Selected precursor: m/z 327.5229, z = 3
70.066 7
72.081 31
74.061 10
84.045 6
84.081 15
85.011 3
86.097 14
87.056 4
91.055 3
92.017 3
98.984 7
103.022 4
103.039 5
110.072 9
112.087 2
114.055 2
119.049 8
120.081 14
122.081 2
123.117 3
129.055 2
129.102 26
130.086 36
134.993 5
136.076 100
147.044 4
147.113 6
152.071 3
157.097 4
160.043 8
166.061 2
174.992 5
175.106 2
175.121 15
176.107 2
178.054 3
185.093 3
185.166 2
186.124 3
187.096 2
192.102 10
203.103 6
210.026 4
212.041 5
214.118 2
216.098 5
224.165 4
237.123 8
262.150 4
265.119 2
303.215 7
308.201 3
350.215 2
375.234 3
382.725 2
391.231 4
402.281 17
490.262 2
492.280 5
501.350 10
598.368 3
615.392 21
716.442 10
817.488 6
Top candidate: YTTNVVKR
Match confidence: almost certain
Elemental formula: C43H73N13O13 | Calculated mass: 979.5451 Da | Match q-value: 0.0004 | Protein match: Tricalbin-2 (TCB2, P48231) | Protein's organism: Saccharomyces cerevisiae | Order taken from the database: none
Labelled peaks: [(175.121, "y(1) +R"), (303.215, "y(2) +K"), (402.281, "y(3) +V"), (501.350, "y(4) +V"), (615.392, "y(5) +N"), (308.201, "y(5)++"), (716.442, "y(6) +T"), (817.488, "y(7) +T"), (265.119, "b(2) +YT"), (598.368, "y(5)-NH3"), (350.215, "y(6)-NH3++"), (237.123, "a(2)"), (175.106, "int TT-CO"), (185.093, "int TT-H2O"), (186.124, "int NV-CO"), (203.103, "int TT"), (214.118, "int NV"), (216.098, "int TN"), (72.081, "imm(V)"), (74.061, "imm(T)"), (84.081, "imm(K-NH3)"), (87.056, "imm(N)"), (112.087, "imm(R-NH3)"), (136.076, "imm(Y)")]

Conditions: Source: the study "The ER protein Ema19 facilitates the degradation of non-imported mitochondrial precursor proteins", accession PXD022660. Species listed for the study: Chlamydomonas reinhardtii and Saccharomyces cerevisiae. The digesting enzyme was trypsin. The peptides were measured on Q Exactive HF. These are deconvoluted peaks, so an ion of higher charge, the precursor included, can appear at its 1+ m/z.